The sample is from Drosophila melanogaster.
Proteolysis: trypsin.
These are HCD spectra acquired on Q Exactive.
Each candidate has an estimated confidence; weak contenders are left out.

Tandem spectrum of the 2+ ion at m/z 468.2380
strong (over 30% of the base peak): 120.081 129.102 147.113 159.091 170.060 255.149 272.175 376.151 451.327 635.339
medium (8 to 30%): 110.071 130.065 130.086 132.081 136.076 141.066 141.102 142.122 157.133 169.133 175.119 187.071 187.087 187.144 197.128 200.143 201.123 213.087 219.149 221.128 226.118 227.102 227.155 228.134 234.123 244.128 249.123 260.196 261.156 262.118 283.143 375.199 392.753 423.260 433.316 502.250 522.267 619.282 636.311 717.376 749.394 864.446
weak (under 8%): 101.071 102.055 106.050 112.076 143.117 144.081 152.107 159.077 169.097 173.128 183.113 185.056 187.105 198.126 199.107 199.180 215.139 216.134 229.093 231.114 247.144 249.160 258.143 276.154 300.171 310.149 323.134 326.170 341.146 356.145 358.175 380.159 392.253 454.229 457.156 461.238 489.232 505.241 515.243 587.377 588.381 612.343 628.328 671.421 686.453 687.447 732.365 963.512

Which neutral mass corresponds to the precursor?
By the relation M = (m/z − 1.00728) × 2, M is 934.461 Da.

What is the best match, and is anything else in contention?
WLNFNNK
Confidence: 0.90

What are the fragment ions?
m/z 120.081: Imm-F
m/z 129.102: y1-H2O
m/z 130.086: y1-NH3
m/z 147.113: y1
m/z 159.091: Imm-W
m/z 244.128: y2-NH3
m/z 261.156: y2
m/z 272.175: a2
m/z 300.171: b2
m/z 310.149: y5-NH3++
m/z 358.175: y3-NH3
m/z 375.199: y3
m/z 505.241: y4-NH3
m/z 522.267: y4
m/z 619.282: y5-NH3
m/z 636.311: y5
m/z 732.365: y6-NH3
m/z 749.394: y6

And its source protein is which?
Survival of motor neuron-related-splicing factor 30 (Spf30, Q95RI7), residues 189 to 195.

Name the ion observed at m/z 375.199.
At m/z 375.199: y3, corresponding to the last 3 residues (NNK), charge 1+.